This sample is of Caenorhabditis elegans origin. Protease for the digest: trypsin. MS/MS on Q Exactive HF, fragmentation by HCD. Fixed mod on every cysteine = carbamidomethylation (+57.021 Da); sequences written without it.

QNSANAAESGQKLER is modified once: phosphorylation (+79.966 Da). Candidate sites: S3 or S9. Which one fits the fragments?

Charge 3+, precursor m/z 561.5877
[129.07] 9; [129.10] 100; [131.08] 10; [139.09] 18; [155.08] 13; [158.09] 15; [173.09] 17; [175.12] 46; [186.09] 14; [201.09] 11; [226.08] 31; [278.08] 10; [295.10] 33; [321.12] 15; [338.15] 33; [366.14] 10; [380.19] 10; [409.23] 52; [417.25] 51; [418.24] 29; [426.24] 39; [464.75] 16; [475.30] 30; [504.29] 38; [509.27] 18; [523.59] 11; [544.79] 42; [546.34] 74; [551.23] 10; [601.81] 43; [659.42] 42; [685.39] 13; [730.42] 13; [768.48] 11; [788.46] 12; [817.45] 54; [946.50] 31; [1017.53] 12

y(7)++ at 409.23, y(11)++ at 601.81 and y(7) at 817.45 can be matched with the modification on S3, but not with it on S9. S3 is the modified position, so the peptide reads QNS(+79.97)ANAAESGQKLER.

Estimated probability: 0.99
Labelled peaks: y(7) 817.45; y(7)++ 409.23; y(3) 417.25; y(1) 175.12; y(11)++ 601.81; y(10)++ 544.79; y(8) 946.50; b(2)-NH3 226.08; y(9)++ 509.27; internal-AE-CO 173.09; y(8)-H2O++ 464.75; y(1)-NH3 158.09; internal-AN 186.09; y(6) 730.42; y(9) 1017.53; internal-AE 201.09